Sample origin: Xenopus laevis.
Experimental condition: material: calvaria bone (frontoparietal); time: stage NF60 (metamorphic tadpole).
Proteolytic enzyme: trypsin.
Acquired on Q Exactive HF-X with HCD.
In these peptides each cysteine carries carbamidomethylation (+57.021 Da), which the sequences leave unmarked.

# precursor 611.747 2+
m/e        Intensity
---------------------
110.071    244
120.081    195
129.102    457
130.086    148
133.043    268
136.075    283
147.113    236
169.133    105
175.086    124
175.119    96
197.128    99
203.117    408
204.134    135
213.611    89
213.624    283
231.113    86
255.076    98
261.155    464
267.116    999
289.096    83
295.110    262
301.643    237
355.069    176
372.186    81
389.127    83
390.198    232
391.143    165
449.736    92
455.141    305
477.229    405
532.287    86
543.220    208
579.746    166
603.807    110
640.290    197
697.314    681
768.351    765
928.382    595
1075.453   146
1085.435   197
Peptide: M[Oxidation]FCAGYSEGGK (confidence 0.99)
Modifications: oxidation on M1; Share of listed intensity explained: 73%; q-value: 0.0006; Neutral mass: 1221.479 Da; Cleavage: one end was not made by the enzyme; Stretches of unproven order: none
Peak annotations: y1 +K 147.113, y2 +G 204.134, y3 +G 261.155, y4 +E 390.198, y5 +S 477.229, y6 +Y 640.290, y7 +G 697.314, y8 +A 768.351, y9 +C 928.382, y10 +F 1075.453, b2 +M[Oxidation]F 295.110, b3 +C 455.141, y1-H2O 129.102, y1-NH3 130.086, y4-H2O 372.186, b2-CH4SO 231.113, b3-CH4SO 391.143, a2 267.116, p-CH4SO^2 579.746, internal CAG 289.096, immonium F 120.081, immonium C(cam) 133.043, immonium Y 136.075